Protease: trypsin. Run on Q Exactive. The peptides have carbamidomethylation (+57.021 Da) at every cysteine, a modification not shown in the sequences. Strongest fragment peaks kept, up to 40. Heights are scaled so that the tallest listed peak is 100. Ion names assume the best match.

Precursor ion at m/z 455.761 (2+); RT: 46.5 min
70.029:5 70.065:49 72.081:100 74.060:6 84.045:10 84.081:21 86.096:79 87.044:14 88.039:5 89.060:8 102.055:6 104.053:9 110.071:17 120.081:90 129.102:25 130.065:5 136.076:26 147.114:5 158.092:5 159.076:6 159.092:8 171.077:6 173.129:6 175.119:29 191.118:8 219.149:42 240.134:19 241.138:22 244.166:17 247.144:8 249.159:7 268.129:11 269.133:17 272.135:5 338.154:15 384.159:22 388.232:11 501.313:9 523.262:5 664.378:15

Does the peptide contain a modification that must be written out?
Negative.

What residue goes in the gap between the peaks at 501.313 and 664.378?
The gap is 163.065, which matches tyrosine (Y), residue mass 163.063.

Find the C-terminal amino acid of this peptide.
R = arginine.

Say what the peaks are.
* 72.081 = imm. V
* 86.096 = imm. L/I
* 120.081 = imm. F
* 136.076 = imm. Y
* 158.092 = y1-NH3
* 175.119 = y1
* 219.149 = a2
* 247.144 = b2
* 272.135 = y2-NH3
* 388.232 = y3
* 501.313 = y4
* 664.378 = y5

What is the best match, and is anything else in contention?
FVYIVNR [98%]

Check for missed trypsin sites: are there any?
No missed cleavages.

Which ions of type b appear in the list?
b2.

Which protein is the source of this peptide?
Putative splicing factor 3b, subunit 3 (BN1205_024620, B9PGZ9), residues 140 to 146.

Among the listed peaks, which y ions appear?
y1, y3, y4 and y5.